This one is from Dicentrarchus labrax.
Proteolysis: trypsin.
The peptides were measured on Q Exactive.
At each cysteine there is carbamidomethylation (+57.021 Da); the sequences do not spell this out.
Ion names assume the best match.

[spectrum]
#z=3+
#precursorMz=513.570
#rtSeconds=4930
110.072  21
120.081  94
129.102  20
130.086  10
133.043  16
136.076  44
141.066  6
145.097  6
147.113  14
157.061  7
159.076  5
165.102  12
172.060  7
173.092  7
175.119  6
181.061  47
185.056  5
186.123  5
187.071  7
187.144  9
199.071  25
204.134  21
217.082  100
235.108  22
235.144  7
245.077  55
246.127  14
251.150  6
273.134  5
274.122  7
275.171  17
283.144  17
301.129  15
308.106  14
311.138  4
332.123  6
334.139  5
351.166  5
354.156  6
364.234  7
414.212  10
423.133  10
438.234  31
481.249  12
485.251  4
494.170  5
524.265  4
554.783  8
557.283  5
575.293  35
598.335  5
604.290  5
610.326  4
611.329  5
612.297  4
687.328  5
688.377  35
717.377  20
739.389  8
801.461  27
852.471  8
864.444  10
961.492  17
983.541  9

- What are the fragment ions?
    110.072 imm H
  120.081 imm F
  129.102 y(1)-H2O
  130.086 y(1)-NH3
  133.043 imm C(cam)
  136.076 imm Y
  147.113 y(1)
  159.076 int AD-CO
  186.123 y(2)-H2O
  187.071 int AD
  204.134 y(2)
  217.082 a(2)
  235.108 int YA
  245.077 b(2)
  246.127 int CI-CO
  251.150 int IH
  273.134 int HY-CO
  274.122 int CI
  275.171 y(3)
  301.129 int HY
  308.106 int FC
  334.139 int ADF
  364.234 int IIH
  414.212 int IHY
  423.133 int DFC
  438.234 y(4)
  481.249 y(8) 2+
  485.251 int IHYA
  494.170 int ADFC
  524.265 int CIIH
  554.783 y(9) 2+
  575.293 y(5)
  612.297 y(10) 2+
  688.377 y(6)
  801.461 y(7)
  961.492 y(8)

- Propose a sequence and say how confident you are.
  DEADFCIIHYAGK
Confidence: 0.99
Other candidates: n/a

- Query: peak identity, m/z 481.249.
  m/z 481.249 is labelled y(8) 2+, which refers to the last 8 residues (CIIHYAGK), charge 2+.

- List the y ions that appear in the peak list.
  y1, y2, y3, y4, y5, y6, y7, y8, y9 and y10.

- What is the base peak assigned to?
  Ion a(2) is the peak at m/z 217.082: the first 2 residues (DE), charge 1+, minus CO.

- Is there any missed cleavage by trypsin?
  Count: 0.